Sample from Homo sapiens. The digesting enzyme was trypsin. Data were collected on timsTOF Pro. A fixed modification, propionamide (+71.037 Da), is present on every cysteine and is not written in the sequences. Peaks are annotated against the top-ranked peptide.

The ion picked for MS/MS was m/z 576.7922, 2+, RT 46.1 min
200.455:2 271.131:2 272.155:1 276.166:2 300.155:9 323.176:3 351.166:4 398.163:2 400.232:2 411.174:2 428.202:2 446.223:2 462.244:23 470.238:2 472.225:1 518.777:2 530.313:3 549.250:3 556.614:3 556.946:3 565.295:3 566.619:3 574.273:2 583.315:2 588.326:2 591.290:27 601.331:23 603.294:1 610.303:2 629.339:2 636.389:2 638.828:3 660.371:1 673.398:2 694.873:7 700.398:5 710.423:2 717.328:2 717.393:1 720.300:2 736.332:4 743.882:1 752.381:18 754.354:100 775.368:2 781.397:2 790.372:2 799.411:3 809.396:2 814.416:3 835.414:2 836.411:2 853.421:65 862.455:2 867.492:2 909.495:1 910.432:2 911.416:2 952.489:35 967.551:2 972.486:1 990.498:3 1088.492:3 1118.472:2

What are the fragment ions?
276.166 = y2+; 300.155 = b3+; 462.244 = y3+; 591.290 = y4+; 736.332 = y5-H2O+; 754.354 = y5+; 835.414 = y6-H2O+; 836.411 = y6-H2O+ isotope; 853.421 = y6+; 952.489 = y7+

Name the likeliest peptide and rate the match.
AEVVYEWTR
Confidence: firm

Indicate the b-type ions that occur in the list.
b3.

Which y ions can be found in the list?
y2, y3, y4, y5, y6 and y7.

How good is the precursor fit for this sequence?
Calculation gives m/z 576.7878, hence an error of +7.6 ppm.

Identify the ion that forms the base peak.
The identity of the m/z 754.354 peak is y5+: the last 5 residues (YEWTR), charge 1+.